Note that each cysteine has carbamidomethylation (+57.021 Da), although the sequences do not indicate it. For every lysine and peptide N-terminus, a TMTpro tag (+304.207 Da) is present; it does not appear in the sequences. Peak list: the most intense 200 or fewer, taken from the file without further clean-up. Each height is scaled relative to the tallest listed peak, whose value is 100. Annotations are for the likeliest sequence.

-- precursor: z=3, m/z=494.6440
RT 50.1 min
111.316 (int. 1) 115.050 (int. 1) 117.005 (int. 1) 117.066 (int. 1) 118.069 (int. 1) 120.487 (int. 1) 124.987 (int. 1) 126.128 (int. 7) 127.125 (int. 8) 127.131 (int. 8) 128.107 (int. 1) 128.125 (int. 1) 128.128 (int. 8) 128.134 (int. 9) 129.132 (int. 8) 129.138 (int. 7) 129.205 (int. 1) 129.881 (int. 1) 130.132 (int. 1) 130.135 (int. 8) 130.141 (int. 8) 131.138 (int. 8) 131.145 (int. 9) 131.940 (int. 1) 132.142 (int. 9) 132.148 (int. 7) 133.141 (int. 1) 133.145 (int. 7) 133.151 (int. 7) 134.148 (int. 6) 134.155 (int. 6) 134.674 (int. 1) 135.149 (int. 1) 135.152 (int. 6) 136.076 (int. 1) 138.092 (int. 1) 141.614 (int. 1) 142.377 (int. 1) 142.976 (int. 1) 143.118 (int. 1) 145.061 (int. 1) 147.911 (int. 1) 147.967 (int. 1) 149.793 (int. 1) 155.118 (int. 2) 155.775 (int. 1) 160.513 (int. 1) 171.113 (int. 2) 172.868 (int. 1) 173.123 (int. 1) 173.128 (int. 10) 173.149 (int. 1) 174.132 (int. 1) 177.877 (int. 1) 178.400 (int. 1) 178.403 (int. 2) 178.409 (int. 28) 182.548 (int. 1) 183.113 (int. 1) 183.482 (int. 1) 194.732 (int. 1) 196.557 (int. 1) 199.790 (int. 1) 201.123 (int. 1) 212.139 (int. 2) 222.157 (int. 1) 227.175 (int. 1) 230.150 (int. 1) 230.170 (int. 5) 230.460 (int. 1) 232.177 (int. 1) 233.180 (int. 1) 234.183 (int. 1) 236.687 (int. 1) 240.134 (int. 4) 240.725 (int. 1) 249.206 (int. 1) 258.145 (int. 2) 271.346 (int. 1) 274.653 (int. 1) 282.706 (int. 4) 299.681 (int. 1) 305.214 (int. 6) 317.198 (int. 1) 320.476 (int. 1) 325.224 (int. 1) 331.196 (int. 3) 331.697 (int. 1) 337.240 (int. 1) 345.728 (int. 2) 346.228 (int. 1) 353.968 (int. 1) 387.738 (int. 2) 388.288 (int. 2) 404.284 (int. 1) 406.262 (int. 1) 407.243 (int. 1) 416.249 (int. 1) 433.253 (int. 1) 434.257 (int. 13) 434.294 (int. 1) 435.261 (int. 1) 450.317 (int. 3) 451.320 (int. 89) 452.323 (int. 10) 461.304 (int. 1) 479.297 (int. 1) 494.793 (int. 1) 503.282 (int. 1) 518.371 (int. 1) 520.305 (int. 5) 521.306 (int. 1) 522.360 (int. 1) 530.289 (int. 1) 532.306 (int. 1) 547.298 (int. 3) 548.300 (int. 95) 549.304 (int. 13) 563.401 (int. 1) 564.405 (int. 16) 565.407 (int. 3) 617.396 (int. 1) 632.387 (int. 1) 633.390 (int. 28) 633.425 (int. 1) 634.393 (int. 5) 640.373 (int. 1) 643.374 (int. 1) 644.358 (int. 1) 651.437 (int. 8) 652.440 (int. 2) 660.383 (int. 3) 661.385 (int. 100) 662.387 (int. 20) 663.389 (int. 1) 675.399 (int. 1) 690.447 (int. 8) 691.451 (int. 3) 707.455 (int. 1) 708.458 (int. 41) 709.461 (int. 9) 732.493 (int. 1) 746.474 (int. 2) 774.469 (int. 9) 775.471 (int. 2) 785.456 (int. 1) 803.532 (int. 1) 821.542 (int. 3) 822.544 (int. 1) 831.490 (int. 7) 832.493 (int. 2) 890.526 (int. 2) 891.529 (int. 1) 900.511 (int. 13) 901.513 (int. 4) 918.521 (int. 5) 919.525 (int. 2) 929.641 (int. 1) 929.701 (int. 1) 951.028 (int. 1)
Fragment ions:
| m/z | ion |
|---|---|
| 451.320 | y1 |
| 564.405 | y2 |
| 282.706 | y2^2 |
| 651.437 | y3 |
| 708.458 | y4 |
| 821.542 | y5 |
| 434.257 | b1 |
| 548.300 | b2 |
| 661.385 | b3 |
| 774.469 | b4 |
| 831.490 | b5 |
| 918.521 | b6 |
| 434.294 | y1-NH3 |
| 633.425 | y3-H2O |
| 690.447 | y4-H2O |
| 345.728 | y4-H2O^2 |
| 803.532 | y5-H2O |
| 530.289 | b2-H2O |
| 643.374 | b3-H2O |
| 644.358 | b3-NH3 |
| 900.511 | b6-H2O |
| 406.262 | a1 |
| 520.305 | a2 |
| 633.390 | a3 |
| 746.474 | a4 |
| 890.526 | a6 |
| 117.066 | internal GS-CO |
| 143.118 | internal LG-CO |
| 145.061 | internal GS |
| 171.113 | internal LG |
| 173.128 | internal SI-CO |
| 183.113 | internal SI-H2O |
| 201.123 | internal SI |
| 227.175 | internal LL |
| 240.134 | internal LGS-H2O |
| 258.145 | internal LGS |
| 305.214 | whole tag |
| 126.128 | tag reporter |
| 127.125 | tag reporter |
| 127.131 | tag reporter |
| 128.125 | tag reporter |
| 128.128 | tag reporter |
| 128.134 | tag reporter |
| 129.132 | tag reporter |
| 129.138 | tag reporter |
| 130.132 | tag reporter |
| 130.135 | tag reporter |
| 130.141 | tag reporter |
| 131.138 | tag reporter |
| 131.145 | tag reporter |
| 132.142 | tag reporter |
| 132.148 | tag reporter |
| 133.141 | tag reporter |
| 133.145 | tag reporter |
| 133.151 | tag reporter |
| 134.148 | tag reporter |
| 134.155 | tag reporter |
| 135.149 | tag reporter |
| 135.152 | tag reporter |
| 174.132 | internal SI-CO iso1 |
| 346.228 | y4-H2O^2 iso1 |
| 435.261 | b1 iso1 |
| 452.323 | y1 iso1 |
| 521.306 | a2 iso1 |
| 549.304 | b2 iso1 |
| 565.407 | y2 iso1 |
| 634.393 | a3 iso1 |
| 652.440 | y3 iso1 |
| 662.387 | b3 iso1 |
| 663.389 | b3 iso2 |
| 691.451 | y4-H2O iso1 |
| 709.461 | y4 iso1 |
| 775.471 | b4 iso1 |
| 822.544 | y5 iso1 |
| 832.493 | b5 iso1 |
| 891.529 | a6 iso1 |
| 901.513 | b6-H2O iso1 |
| 919.525 | b6 iso1 |
Candidates:
1. ENLLGSIK 0.99
Molecular formula: C54[13C]14H118N12[15N]4O19 | Calculated monoisotopic mass: 1480.9110 Da | Mass error: -0.6 ppm | Bond coverage: 7 of 7 | Species: Homo sapiens | Precursor neutral mass: 1480.910 Da

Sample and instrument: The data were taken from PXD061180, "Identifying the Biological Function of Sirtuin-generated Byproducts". The material is from Homo sapiens. Sample conditions: strain: HCT116; material: cell lysate; extract: soluble fraction after 48-58 °C heat gradient; multiplexed treatments: water control, O-acetyl-ADP-ribose, ADP-ribose, nicotinamide, NAD, AMP (1 mM each). Protein digestion was performed with trypsin. Mass spectrometer: Orbitrap Fusion Lumos. Fragmentation method: HCD.